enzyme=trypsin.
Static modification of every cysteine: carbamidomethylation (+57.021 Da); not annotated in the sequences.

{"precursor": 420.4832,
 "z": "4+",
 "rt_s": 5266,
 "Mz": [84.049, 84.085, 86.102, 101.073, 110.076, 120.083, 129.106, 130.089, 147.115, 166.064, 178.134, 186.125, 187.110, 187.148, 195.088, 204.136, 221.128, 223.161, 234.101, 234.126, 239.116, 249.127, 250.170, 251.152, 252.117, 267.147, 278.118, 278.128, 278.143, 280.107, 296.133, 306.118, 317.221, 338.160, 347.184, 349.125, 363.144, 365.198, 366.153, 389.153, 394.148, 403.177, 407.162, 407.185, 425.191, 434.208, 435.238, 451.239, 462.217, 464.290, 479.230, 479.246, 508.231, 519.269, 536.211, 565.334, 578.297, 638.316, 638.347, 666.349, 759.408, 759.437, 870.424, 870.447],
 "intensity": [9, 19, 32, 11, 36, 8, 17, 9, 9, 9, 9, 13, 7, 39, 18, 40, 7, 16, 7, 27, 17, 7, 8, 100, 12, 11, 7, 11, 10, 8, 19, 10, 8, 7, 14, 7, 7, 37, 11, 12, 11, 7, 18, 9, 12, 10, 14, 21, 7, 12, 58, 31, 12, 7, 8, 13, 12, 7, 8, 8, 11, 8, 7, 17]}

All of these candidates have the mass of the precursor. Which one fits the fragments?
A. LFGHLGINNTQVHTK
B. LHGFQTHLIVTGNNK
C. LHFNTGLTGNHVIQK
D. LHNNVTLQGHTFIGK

Answer D: LHNNVTLQGHTFIGK.

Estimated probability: 99%
Ions assigned: Imm-F (120.083); y1-NH3 (130.089); y1 (147.115); y2-H2O (186.125); y2-NH3 (187.110); y2 (204.136); b2 (251.152); y3 (317.221); b3-H2O (347.184); b3 (365.198); internal HNN (366.153); y8-H2O++ (435.238); b4-NH3 (462.217); y4 (464.290); b4 (479.230); y5 (565.334); b5 (578.297); y7 (759.408); y8-NH3 (870.447)